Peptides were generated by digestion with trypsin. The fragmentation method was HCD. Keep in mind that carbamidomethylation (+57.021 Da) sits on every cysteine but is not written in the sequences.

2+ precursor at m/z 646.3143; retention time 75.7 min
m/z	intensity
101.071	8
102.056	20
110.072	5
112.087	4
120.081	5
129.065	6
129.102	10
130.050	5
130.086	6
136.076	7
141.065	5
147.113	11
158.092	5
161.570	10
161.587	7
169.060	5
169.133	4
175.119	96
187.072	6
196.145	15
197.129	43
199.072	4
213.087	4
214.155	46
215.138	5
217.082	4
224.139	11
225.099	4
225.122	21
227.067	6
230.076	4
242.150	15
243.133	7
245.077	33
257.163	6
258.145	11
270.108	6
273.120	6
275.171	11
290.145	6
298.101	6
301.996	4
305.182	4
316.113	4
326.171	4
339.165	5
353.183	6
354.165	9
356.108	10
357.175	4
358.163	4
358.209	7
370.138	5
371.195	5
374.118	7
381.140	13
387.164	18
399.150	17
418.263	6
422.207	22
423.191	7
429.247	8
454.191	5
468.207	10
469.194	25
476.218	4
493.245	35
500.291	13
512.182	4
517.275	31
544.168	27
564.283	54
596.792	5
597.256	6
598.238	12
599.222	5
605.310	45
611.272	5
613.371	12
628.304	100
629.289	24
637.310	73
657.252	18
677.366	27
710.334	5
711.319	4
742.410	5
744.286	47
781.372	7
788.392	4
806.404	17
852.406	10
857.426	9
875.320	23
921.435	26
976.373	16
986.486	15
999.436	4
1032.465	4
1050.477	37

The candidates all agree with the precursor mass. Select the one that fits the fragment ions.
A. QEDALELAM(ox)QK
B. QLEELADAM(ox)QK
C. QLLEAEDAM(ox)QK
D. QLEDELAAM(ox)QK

Option D, QLEDELAAM(ox)QK.

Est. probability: 0.99
Peaks accounted for: 147.113 y1, 275.171 y2, 422.207 y3, 493.245 y4, 564.283 y5, 677.366 y6, 806.404 y7, 921.435 y8, 1050.477 y9, 242.150 b2, 371.195 b3, 129.102 y1-H2O, 130.086 y1-NH3, 257.163 y2-H2O, 258.145 y2-NH3, 358.209 y3-CH4SO, 429.247 y4-CH4SO, 476.218 y4-NH3, 613.371 y6-CH4SO, 742.410 y7-CH4SO, 788.392 y7-H2O, 986.486 y9-CH4SO, 1032.465 y9-H2O, 224.139 b2-H2O, 225.122 b2-NH3, 353.183 b3-H2O, 354.165 b3-NH3, 468.207 b4-H2O, 469.194 b4-NH3, 597.256 b5-H2O, 598.238 b5-NH3, 710.334 b6-H2O, 711.319 b6-NH3, 781.372 b7-H2O, 852.406 b8-H2O, 999.436 b9-H2O, 101.071 a1, 214.155 a2, 637.310 precursor-H2O++, 356.108 internal EDE-H2O, 358.163 internal LED, 374.118 internal EDE, 102.056 imm(E)